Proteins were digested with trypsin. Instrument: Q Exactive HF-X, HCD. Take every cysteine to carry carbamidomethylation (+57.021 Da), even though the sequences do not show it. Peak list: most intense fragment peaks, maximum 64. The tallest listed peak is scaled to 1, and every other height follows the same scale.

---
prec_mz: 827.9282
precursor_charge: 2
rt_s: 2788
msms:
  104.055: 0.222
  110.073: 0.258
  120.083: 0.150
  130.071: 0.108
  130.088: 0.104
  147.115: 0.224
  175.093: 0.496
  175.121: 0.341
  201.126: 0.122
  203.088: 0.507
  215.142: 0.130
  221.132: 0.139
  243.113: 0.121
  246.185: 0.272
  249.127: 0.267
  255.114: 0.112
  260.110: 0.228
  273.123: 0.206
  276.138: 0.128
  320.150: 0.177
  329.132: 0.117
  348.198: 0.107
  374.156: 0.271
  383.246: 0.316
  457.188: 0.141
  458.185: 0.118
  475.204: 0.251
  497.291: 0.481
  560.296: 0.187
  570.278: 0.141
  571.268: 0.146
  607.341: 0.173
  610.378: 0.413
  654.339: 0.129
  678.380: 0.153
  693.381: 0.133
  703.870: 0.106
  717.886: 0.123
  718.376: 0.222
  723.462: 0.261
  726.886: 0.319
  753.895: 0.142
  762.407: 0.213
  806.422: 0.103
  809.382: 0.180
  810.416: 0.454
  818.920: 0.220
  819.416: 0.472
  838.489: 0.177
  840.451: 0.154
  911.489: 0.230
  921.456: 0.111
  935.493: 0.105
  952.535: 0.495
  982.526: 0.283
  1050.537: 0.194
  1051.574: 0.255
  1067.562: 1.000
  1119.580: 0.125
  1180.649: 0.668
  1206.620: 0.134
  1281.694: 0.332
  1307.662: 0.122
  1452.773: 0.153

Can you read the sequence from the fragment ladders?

The precursor's neutral mass is 1653.842 Da, given m/z 827.9282 and charge 2+.

y series from the C-terminal end, starting value H2O + H+ (19.018):
y1 147.115: +128.097 = K
y2 246.185: +99.070 = V
y3 383.246: +137.061 = H
y4 497.291: +114.045 = N
y5 610.378: +113.087 = L/I
y6 723.462: +113.084 = L/I
y7 838.489: +115.027 = D
y8 952.535: +114.046 = N
y9 1067.562: +115.027 = D
y10 1180.649: +113.087 = L/I
y11 1281.694: +101.045 = T
y13 1452.773: +171.079 = a gap (could be G + N, in either order)
Final y -> MH+: 202.08 = a gap (could be A + M, or D + S, or T + T, in either order)

We read the b series from the N-terminus, starting from a proton (1.007):
b2 203.088: +202.081 = a gap (could be A + M, or T + T, in either order)
b3 260.110: +57.022 = G
b4 374.156: +114.046 = N
b5 475.204: +101.048 = T

Result: <202.081>GNTLDNDLLNHVK, incomplete where a mass is shown. L = Leu or Ile.

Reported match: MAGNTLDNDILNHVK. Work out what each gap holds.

- MA: calculated 202.078, observed 202.081
Total: 1653.814 Da calculated, 1653.842 Da from the precursor.

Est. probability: 99%
Peak identities:
- 104.055: imm(M)
- 110.073: imm(H)
- 130.088: y(1)-NH3
- 147.115: y(1)
- 175.093: a(2)
- 203.088: b(2)
- 215.142: int(TL)
- 243.113: int(AGN)
- 246.185: y(2)
- 255.114: int(GNT-H2O)
- 260.110: b(3)
- 273.123: int(GNT)
- 374.156: b(4)
- 383.246: y(3)
- 475.204: b(5)
- 497.291: y(4)
- 570.278: b(6)-H2O
- 571.268: b(6)-NH3
- 610.378: y(5)
- 717.886: y(13)-H2O++
- 718.376: y(13)-NH3++
- 723.462: y(6)
- 726.886: y(13)++
- 753.895: y(14)-NH3++
- 762.407: y(14)++
- 818.920: p-H2O++
- 819.416: p-NH3++
- 838.489: y(7)
- 952.535: y(8)
- 1050.537: y(9)-NH3
- 1067.562: y(9)
- 1180.649: y(10)
- 1281.694: y(11)
- 1452.773: y(13)